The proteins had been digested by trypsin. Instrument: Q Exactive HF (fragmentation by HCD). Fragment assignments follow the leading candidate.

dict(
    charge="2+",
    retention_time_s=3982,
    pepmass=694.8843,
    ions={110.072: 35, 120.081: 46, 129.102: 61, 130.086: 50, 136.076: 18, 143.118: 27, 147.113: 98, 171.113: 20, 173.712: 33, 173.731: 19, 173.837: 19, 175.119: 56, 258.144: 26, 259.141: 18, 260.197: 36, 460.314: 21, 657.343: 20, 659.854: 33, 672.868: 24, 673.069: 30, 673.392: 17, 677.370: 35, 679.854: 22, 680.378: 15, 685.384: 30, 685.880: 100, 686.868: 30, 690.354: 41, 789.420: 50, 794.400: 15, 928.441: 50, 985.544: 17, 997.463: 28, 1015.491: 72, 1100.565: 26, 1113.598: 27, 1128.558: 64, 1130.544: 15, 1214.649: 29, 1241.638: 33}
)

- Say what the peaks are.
  685.880,prec-H2O++
175.119,y1
789.420,y8
690.354,y7
1214.649,b13
1113.598,b12
143.118,a2
258.144,b3
171.113,b2
259.141,y2-NH3
985.544,b11

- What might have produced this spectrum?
  GLSVSRVGSAAQTR - 99%

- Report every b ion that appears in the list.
  b2, b3, b11, b12 and b13.

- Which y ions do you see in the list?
  y1, y7 and y8.